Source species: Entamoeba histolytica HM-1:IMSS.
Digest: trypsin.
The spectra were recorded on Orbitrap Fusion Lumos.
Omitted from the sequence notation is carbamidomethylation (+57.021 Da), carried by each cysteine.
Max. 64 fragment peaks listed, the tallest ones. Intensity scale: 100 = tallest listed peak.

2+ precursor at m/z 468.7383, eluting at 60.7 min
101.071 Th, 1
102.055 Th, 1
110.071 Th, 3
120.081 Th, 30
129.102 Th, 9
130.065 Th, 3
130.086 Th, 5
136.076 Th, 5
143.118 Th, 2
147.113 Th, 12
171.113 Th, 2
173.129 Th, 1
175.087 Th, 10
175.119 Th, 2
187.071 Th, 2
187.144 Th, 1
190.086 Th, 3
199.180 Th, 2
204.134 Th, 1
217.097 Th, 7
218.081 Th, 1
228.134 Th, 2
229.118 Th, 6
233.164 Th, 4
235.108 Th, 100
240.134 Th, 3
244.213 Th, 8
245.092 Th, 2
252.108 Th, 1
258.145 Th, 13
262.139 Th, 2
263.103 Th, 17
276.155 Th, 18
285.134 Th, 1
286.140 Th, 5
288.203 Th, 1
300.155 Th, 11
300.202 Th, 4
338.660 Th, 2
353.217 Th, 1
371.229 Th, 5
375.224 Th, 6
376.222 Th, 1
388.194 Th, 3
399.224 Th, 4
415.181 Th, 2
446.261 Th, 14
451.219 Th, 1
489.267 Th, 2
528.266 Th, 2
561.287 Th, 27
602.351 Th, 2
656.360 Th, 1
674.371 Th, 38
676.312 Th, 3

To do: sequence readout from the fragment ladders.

Taking the precursor at m/z 468.7383 with its charge of 2+, we get a neutral mass of 935.462 Da.

From the C-terminus, the y series, with water plus one proton (19.018) as its origin:
y1 147.113: +128.095 = K
y2 276.155: +129.042 = E
y3 375.224: +99.069 = V
y4 446.261: +71.037 = A
y5 561.287: +115.026 = D
y6 674.371: +113.084 = L/I
Last y -> MH+ (whole peptide): 262.10 = a gap that fits D + F, or M + M (order open)

That gives (262.10 Da)LDAVEK; these steps do not settle the rest. L = Leu or Ile.

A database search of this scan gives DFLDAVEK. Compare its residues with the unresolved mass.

- DF: calculated 262.095, observed 262.10
The whole peptide comes to 935.460 Da, against 935.462 measured.

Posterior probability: 99%
Ions assigned: {"y1": 147.113, "y2": 276.155, "y3": 375.224, "y4": 446.261, "y5": 561.287, "y6": 674.371, "b2": 263.103, "y1-H2O": 129.102, "y1-NH3": 130.086, "y2-H2O": 258.145, "y6-H2O": 656.360, "b2-H2O": 245.092, "a2": 235.108, "int AV-CO": 143.118, "int AV": 171.113, "int DA": 187.071, "int LD": 229.118, "int DAV": 286.140, "int LDA": 300.155, "int LDAV": 399.224, "int DAVE": 415.181, "Imm-E": 102.055, "Imm-F": 120.081}